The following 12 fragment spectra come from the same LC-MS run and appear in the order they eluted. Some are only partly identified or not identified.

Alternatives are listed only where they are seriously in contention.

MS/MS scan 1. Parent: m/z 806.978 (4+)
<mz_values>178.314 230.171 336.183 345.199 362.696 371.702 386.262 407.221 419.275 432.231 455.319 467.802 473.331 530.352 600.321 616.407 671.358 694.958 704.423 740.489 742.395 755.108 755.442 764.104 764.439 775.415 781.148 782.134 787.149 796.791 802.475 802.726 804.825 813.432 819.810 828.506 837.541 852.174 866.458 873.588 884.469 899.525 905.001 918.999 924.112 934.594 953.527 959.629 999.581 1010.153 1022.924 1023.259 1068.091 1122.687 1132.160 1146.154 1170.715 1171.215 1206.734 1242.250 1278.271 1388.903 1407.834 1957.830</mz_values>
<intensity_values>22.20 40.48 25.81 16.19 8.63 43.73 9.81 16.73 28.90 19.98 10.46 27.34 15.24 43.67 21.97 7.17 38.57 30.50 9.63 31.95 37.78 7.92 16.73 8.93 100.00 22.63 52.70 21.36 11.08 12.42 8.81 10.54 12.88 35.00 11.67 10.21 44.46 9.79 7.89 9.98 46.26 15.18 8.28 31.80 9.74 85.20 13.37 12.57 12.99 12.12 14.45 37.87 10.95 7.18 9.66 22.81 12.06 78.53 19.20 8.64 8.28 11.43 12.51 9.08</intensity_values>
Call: (+229.16)-DSPAAAAAPD(-18.01)GATATK(+229.16)PK(+229.16)PPPIGPK(+229.16)
Est. probability: 80%
Alternatives: (+229.16)-DSPAAAAAPDGAT(-18.01)ATK(+229.16)PK(+229.16)PPPIGPK(+229.16), 5%
Marked peaks, taking the likeliest candidate:
ion	m/z
y2	473.331
y3	530.352
y5	740.489
y6	837.541
y6(2+)	419.275
y7	934.594
y7(2+)	467.802
y9	1388.903
y9(2+)	694.958
y10(2+)	873.588
y11(2+)	924.112
y11(3+)	616.407
y12(2+)	959.629
y13(2+)	1010.153
y16(2+)	1122.687
y17(2+)	1171.215
y17(3+)	781.148
y18(2+)	1206.734
y18(3+)	804.825
y19(2+)	1242.250
y19(3+)	828.506
b1	345.199
b2	432.231
b4	600.321
b5	671.358
b6	742.395
b7	813.432
b8	884.469
b16(2+)	918.999
b18(2+)	1146.154
b18(3+)	764.439
b19(3+)	796.791
y2-18	455.319
b8-18	866.458
prec-18(4+)	802.475
prec-17(4+)	802.726
cleaved tag	230.171

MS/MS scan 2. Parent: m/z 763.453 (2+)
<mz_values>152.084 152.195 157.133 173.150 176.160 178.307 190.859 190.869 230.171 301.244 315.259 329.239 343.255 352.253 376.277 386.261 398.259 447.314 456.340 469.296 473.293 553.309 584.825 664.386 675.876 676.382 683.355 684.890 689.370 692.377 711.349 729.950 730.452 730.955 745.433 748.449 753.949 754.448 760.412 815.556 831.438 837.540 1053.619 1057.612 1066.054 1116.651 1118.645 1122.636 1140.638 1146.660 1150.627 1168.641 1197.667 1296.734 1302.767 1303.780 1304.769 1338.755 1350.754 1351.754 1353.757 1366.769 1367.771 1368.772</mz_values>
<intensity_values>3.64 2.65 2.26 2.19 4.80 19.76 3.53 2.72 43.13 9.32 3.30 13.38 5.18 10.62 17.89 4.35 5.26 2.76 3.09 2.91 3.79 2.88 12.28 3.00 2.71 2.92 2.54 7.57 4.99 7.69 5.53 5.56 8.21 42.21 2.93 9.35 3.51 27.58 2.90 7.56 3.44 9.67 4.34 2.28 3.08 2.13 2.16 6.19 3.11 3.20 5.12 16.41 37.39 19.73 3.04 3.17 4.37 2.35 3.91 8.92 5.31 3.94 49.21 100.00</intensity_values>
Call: not identified

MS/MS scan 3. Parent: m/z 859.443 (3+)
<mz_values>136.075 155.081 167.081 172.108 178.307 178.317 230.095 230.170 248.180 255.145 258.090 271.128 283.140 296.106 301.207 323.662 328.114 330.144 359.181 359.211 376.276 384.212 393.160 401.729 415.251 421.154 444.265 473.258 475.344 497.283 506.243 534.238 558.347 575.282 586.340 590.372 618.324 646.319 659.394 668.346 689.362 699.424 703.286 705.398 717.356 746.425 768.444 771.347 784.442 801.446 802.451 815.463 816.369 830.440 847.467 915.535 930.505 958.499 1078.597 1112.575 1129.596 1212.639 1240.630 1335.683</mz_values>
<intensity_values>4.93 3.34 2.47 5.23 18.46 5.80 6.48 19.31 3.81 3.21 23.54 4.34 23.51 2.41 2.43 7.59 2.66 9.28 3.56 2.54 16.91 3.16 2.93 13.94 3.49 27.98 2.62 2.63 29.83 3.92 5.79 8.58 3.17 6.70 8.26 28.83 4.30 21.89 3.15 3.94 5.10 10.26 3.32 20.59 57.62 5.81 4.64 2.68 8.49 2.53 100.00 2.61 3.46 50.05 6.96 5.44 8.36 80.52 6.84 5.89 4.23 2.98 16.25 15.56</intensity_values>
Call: (+229.16)-ANC(+57.02)AAIQPGQPC(+57.02)YLPN(+0.98)DVK(+229.16) via the M+1 peak
Est. probability: 90%
Theoretical neutral mass: 2574.2976 Da
Intensity explained: 81%
Marked peaks:
ion	m/z
y1	376.276
y2	475.344
y3	590.372
y4	705.398
y5	802.451
y5(2+)	401.729
y6	915.535
y7	1078.597
y9	1335.683
y9(2+)	668.346
b1	301.207
b2	415.251
b3	575.282
b4	646.319
b5	717.356
b6	830.440
b7	958.499
b9	1112.575
b10	1240.630
y5-18	784.442
a4	618.324
a5	689.362
a7	930.505
a10	1212.639
PG internal	155.081
PC(+57.02)-28 internal	230.095
PC(+57.02) internal	258.090
QPG internal	283.140
PN(+0.98)D internal	328.114
PC(+57.02)Y internal	421.154
PC(+57.02)YL internal	534.238
PGQPC(+57.02)Y internal	703.286
imm Y	136.075
cleaved tag	230.170

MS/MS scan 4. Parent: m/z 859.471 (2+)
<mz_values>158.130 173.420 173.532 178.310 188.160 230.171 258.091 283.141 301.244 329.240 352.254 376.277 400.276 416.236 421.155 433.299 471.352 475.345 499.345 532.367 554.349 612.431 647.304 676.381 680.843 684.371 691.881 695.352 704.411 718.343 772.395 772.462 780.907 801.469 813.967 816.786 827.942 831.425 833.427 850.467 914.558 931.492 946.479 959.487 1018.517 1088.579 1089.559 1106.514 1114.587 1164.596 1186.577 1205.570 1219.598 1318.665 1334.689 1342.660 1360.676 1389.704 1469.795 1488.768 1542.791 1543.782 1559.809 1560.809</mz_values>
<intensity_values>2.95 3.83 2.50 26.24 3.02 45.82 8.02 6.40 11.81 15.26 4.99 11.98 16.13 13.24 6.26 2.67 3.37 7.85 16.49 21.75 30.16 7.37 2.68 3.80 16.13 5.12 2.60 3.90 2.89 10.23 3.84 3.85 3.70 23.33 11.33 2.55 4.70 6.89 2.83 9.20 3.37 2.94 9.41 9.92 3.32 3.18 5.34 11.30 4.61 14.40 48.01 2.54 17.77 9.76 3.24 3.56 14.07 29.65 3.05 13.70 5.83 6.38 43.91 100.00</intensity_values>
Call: (+229.16)-VAVIC(+57.02)GYGDVGK(+229.16) and a sodium ion in place of a proton (+21.982 Da), position not fixed by the fragments
Est. probability: 90%
Marked peaks:
ion	m/z
y1	376.277
y2	433.299
y3	532.367
y7	946.479
y8	1106.514
y9	1219.598
y10	1318.665
y11	1389.704
y11(2+)	695.352
b1	329.240
b2	400.276
b3	499.345
b4	612.431
b5	772.462
b9	1186.577
b11	1342.660
a1	301.244
a3	471.352
prec-18(2+)	850.467
cleaved tag	230.171

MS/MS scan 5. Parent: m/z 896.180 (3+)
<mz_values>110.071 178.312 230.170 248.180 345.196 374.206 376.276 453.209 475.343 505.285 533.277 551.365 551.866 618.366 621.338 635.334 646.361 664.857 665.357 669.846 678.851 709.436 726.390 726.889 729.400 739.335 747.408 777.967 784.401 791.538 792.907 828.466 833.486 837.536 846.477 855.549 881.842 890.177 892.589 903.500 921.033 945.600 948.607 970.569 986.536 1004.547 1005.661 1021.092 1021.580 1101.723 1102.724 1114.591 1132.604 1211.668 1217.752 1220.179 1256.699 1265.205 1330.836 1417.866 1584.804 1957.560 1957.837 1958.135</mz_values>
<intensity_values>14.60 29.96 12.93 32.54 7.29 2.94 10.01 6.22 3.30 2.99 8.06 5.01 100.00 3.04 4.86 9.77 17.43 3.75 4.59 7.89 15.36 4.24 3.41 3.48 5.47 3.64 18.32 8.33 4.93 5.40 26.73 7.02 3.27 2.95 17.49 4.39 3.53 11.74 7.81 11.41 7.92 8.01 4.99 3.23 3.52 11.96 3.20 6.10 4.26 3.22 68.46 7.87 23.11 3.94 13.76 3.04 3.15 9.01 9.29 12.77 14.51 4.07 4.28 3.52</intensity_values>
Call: (+229.16)-DSTITVGTQHSLDPLTSVK(+229.16)AR via the M+2 peak
Est. probability: 90%
Theoretical neutral mass: 2683.4910 Da
Intensity explained: 40%
Marked peaks:
ion	m/z
b1	345.196
b3	533.277
b4	646.361
b5	747.408
b6	846.477
b7	903.500
b8	1004.547
b9	1132.604
b10(2+)	635.334
b11(2+)	678.851
b13	1584.804
b13(2+)	792.907
b19(2+)	1220.179
b5-18	729.400
b6-18	828.466
b8-18	986.536
b9-18	1114.591
b11-18(2+)	669.846
b12-18(2+)	726.390
b13-17(2+)	784.401
b19-17(2+)	1211.668
a3	505.285
a4	618.366
HSLD internal	453.209
PLTSVK(+229.16) internal	855.549
imm H	110.071
cleaved tag	230.170
b12-18(2+) M+1	726.889

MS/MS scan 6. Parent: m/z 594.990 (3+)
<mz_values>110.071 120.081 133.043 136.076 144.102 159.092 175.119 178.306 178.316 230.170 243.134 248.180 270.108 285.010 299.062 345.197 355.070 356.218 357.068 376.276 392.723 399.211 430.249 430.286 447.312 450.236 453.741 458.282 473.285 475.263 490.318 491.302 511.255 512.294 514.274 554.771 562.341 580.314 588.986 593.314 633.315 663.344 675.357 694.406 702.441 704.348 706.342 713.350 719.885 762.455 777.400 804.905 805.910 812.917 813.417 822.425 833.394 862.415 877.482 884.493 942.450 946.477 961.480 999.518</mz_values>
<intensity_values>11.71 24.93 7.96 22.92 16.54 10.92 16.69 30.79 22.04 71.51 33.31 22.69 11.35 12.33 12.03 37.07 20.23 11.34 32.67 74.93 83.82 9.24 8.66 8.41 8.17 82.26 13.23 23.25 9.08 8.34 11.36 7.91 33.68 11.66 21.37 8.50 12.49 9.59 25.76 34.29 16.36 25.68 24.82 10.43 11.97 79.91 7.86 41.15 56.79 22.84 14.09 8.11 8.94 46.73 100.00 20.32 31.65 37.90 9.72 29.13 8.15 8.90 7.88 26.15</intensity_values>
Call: (+229.16)-DLPTLDDSLADK(+229.16) + a sodium ion in place of a proton (+21.982 Da) (site open)
Est. probability: 90%
Marked peaks:
ion	m/z
y1	376.276
y2	491.302
y3	562.341
y5	762.455
y6(2+)	450.236
y10(2+)	663.344
y11(2+)	719.885
b1	345.197
b2	458.282
b6	884.493
a2	430.286
prec-18(3+)	588.986
cleaved tag	230.170

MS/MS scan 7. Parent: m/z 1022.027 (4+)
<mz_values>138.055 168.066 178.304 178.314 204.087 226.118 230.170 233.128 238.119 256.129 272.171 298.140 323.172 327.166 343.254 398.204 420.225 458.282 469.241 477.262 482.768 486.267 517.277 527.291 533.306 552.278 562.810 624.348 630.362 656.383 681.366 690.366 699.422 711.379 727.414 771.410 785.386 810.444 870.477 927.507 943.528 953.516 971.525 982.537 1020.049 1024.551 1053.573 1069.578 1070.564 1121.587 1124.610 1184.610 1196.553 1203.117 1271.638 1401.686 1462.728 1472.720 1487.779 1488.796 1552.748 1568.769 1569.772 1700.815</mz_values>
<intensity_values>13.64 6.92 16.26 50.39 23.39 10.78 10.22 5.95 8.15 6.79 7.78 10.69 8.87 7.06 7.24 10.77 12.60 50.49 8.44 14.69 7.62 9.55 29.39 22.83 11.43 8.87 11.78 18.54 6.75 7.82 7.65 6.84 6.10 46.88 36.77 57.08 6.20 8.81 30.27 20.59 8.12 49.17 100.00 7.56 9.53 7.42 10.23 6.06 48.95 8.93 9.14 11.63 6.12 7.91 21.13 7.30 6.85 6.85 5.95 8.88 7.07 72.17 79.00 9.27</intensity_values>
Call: (+229.16)-LDPTDVTPPPPQPIPTGAAATTM(+15.99)PAESNPYVSPSPAPR via the M+2 peak
Est. probability: 75%
Marked peaks:
ion	m/z
y2	272.171
y5	527.291
y6	624.348
y7	711.379
y8	810.444
y10	1070.564
y11	1184.610
y12	1271.638
y15	1568.769
b1	343.254
b2	458.282
b4	656.383
b5	771.410
b6	870.477
b7	971.525
b7-18	953.516
a7	943.528
PQ internal	226.118
PTG-18 internal	238.119
PTG internal	256.129
PAE internal	298.140
PPQ internal	323.172
PTGA internal	327.166
PTGAA internal	398.204
PPPQ internal	420.225
PTGAAA internal	469.241
PPPPQ internal	517.277
PPQPI internal	533.306
PPPQPI internal	630.362
cleaved tag	230.170
y15 M+1	1569.772

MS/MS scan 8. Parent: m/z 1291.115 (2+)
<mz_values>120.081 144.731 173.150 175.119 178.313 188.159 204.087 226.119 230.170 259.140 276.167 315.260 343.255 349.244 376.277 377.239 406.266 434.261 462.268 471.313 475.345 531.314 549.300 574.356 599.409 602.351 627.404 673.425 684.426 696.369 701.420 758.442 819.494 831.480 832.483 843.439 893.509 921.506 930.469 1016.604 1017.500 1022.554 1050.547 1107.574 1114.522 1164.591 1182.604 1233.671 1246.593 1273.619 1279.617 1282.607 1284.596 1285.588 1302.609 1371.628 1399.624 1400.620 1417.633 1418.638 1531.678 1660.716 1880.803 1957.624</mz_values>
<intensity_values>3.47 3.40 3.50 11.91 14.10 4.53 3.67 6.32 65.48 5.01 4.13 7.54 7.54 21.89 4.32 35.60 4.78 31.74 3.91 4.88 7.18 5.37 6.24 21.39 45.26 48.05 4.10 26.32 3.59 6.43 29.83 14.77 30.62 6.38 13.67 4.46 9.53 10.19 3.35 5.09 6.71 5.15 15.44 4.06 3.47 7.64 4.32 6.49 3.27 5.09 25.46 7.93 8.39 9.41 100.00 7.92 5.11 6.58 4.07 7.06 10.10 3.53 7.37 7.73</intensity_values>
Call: (+229.16)-FGPAVGYEGGN(+0.98)GGGNSSFFSSVTR
Est. probability: 99%
Theoretical neutral mass: 2580.2084 Da
Intensity explained: 74%
Marked peaks:
ion	m/z
y1	175.119
y2	276.167
y4	462.268
y5	549.300
y6	696.369
y7	843.439
y8	930.469
y9	1017.500
y13	1302.609
y14	1417.633
y16	1531.678
y17	1660.716
y19	1880.803
b1	377.239
b2	434.261
b3	531.314
b4	602.351
b5	701.420
b6	758.442
b7	921.506
b8	1050.547
b9	1107.574
b10	1164.591
b11	1279.617
y2-17	259.140
y10-17	1114.522
y13-18	1284.596
y13-17	1285.588
y14-18	1399.624
y14-17	1400.620
a1	349.244
a2	406.266
a4	574.356
a5	673.425
a7	893.509
a8	1022.554
prec-17(2+)	1282.607
GPA internal	226.119
imm F	120.081
cleaved tag	230.170

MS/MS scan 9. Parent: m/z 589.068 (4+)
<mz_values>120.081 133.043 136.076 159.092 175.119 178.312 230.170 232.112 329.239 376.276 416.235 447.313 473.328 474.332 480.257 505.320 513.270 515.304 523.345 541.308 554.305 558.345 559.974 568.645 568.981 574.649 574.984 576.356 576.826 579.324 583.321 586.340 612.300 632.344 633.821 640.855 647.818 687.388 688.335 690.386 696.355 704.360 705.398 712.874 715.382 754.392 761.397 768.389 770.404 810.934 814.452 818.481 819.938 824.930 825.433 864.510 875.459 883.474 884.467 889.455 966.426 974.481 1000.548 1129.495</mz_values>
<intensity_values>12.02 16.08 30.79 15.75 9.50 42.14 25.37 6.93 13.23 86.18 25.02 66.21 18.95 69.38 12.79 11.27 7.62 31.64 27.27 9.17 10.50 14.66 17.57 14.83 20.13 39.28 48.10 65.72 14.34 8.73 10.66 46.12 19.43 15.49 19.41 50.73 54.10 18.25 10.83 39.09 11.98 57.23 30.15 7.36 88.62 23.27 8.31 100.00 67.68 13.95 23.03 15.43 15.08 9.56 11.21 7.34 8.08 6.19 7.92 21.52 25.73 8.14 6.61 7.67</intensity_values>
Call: no reliable match

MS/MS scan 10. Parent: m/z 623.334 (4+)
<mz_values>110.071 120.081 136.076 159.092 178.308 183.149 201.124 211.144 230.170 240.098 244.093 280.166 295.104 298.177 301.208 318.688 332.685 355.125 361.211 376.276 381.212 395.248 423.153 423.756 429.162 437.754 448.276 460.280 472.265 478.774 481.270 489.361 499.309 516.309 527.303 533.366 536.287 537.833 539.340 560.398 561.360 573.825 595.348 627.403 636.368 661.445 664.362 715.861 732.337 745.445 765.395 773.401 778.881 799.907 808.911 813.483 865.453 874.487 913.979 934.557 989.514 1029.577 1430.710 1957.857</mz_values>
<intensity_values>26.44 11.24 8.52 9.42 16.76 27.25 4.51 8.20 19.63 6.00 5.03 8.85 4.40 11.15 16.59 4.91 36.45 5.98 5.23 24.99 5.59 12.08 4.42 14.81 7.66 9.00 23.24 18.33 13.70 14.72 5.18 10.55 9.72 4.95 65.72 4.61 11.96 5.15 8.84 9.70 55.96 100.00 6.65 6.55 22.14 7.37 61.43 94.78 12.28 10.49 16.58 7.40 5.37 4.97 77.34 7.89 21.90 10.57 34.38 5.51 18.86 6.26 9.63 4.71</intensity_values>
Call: (+229.16)-APEHPISVPFDDSWTALK(+229.16) + a sodium ion in place of a proton (+21.982 Da) (site open)
Est. probability: 90%
Marked peaks:
ion	m/z
y1	376.276
y2	489.361
y3	560.398
y4	661.445
y6	934.557
y7(2+)	536.287
y10	1430.710
y10(2+)	715.861
y11(2+)	765.395
y12(2+)	808.911
y13(2+)	865.453
y14(2+)	913.979
b1	301.208
b3	527.303
b4	664.362
b4(2+)	332.685
b5(2+)	381.212
b6(2+)	437.754
b7(2+)	481.270
b12(2+)	778.881
y12-18(2+)	799.907
b7-18(2+)	472.265
a3	499.309
a4	636.368
PI-28 internal	183.149
IS internal	201.124
PI internal	211.144
PIS-18 internal	280.166
PIS internal	298.177
imm H	110.071
imm F	120.081
imm W	159.092
cleaved tag	230.170

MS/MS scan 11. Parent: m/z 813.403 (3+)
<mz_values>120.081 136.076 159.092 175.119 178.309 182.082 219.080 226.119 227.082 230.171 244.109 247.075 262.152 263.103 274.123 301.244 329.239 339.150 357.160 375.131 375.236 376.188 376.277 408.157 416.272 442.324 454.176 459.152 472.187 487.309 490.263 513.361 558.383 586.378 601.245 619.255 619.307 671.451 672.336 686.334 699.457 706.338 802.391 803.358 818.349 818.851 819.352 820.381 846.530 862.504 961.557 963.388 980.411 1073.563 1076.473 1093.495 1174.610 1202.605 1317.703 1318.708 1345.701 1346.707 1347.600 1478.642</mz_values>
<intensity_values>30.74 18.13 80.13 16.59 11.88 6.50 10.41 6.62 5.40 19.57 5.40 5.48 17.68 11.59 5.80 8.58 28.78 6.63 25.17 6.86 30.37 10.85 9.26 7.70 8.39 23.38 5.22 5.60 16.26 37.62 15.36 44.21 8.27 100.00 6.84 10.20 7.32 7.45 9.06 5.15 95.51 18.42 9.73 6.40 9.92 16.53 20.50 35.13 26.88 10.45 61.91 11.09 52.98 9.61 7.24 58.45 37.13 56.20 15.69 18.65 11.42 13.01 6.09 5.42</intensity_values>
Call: (+229.16)-VSAVLFDMD(-18.01)GVLC(+57.02)NSEDLSR
Est. probability: 80%
Marked peaks:
ion	m/z
y1	175.119
y2	262.152
y3	375.236
y4	490.263
y5	619.307
y6	706.338
y7	820.381
y8	980.411
y9	1093.495
b1	329.239
b2	416.272
b3	487.309
b4	586.378
b5	699.457
b6	846.530
b7	961.557
b11	1345.701
y7-17	803.358
y8-17	963.388
y9-17	1076.473
a1	301.244
a4	558.383
a11	1317.703
DM-28 internal	219.080
DM internal	247.075
FD internal	263.103
LC(+57.02) internal	274.123
LFD internal	376.188
imm F	120.081
cleaved tag	230.171
a11 M+1	1318.708
b11 M+1	1346.707

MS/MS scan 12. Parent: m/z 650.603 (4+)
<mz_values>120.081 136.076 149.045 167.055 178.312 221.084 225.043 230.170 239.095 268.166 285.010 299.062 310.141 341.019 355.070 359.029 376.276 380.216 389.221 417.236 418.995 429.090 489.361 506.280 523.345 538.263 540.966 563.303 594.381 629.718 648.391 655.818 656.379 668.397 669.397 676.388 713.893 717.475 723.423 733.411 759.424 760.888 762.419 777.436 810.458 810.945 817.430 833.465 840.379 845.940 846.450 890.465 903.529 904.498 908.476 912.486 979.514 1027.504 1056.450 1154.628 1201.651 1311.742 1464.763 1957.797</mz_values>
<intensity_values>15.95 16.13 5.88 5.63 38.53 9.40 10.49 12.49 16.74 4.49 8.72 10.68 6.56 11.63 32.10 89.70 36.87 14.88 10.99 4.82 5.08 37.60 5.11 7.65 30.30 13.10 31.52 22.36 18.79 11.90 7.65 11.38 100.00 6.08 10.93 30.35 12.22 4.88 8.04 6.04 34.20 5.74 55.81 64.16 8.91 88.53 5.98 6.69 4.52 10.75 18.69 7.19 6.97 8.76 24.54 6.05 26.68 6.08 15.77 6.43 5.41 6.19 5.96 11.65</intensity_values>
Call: not identified

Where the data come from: Sample species: Arabidopsis thaliana. The study asks how the phytochromobilin synthase gene HY2 takes part in the salt stress response of Arabidopsis. Seedlings of wild type (Col-4) and the hy2 mutant were treated with 200 mM NaCl or water (mock) for 5 h. Proteins were compared by TMT6-labelled quantitative proteomics with peptide pre-fractionation. The sample: strain: Col-4; material: seedlings; genotype: wild type; medium: half-strength Murashige and Skoog, 1% sucrose, agar; fraction: 5. The peptides come from proteins digested with trypsin. Tandem mass spectra were obtained on Orbitrap Fusion Lumos by means of HCD fragmentation.